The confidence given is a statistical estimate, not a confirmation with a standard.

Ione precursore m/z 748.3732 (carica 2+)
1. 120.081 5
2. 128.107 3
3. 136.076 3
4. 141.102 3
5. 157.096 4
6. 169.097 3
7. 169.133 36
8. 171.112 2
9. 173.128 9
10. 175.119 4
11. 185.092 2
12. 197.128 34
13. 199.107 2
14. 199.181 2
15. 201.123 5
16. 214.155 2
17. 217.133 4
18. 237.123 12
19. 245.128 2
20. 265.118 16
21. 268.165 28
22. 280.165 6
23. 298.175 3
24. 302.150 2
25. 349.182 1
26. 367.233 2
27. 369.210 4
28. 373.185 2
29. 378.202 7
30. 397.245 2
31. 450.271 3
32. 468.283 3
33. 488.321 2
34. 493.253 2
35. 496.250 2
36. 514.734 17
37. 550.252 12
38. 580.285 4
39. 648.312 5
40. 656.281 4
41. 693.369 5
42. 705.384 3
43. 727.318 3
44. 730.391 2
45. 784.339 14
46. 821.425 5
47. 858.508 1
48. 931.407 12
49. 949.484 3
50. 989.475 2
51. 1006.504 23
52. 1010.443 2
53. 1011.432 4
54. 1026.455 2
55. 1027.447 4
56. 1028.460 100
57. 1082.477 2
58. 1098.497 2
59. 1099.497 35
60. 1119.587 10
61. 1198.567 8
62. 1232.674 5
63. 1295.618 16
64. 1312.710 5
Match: VTPVAPFGAC[Carbamidomethyl]FSSR, confident, 99%
Formula: C67H102N18O19S
Monoisotopic mass: 1494.7289 Da
Explained intensity: 75%
Backbone bonds with an ion: 11 of 13
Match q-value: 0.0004
Protein: Basic 7S globulin-like (OLEA9_A000462, A0A8S0VLB5)
Species: Olea europaea
Precursor neutral mass: 1494.732 Da
Residues the ladder does not order: V1-T2
Explained peaks:
F immonium	120.081
AP-28 internal	141.102
AP internal	169.097
PV-28 internal	169.133
VA internal	171.112
a2	173.128
y1	175.119
PV internal	197.128
TP internal	199.107
b2	201.123
PF-28 internal	217.133
PF internal	245.128
PVA internal	268.165
b3-18	280.165
b3	298.175
PFG internal	302.150
y3	349.182
TPVA internal	369.210
APFG internal	373.185
b4	397.245
b5-18	450.271
b5	468.283
y4	496.250
y9(2+)	514.734
y10(2+)	550.252
y12(2+)	648.312
y5	656.281
y6	727.318
y7	784.339
y8	931.407
y9-18	1010.443
y9-17	1011.432
y9	1028.460
y10-17	1082.477
y10	1099.497
y11	1198.567
y12	1295.618

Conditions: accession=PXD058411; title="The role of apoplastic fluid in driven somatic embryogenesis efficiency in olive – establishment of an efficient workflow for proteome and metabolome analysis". The sample was prepared from Olea europaea subsp. europaea. Conditioned medium centrifuged, filtered (0.45/0.22 µm), lyophilized, TCA/acetone precipitated (or loaded directly), S-Trap trypsin digestion, C18 StageTip cleanup; nanoLC on 50 cm C18, 90 min gradient, Orbitrap Exploris 240 positive DDA top20 HCD. Recorded for this sample: strain: cultivar Galega vulgar, embryogenic line; material: conditioned culture medium (secretome). The digesting enzyme was trypsin. Instrument used: Orbitrap Exploris 240.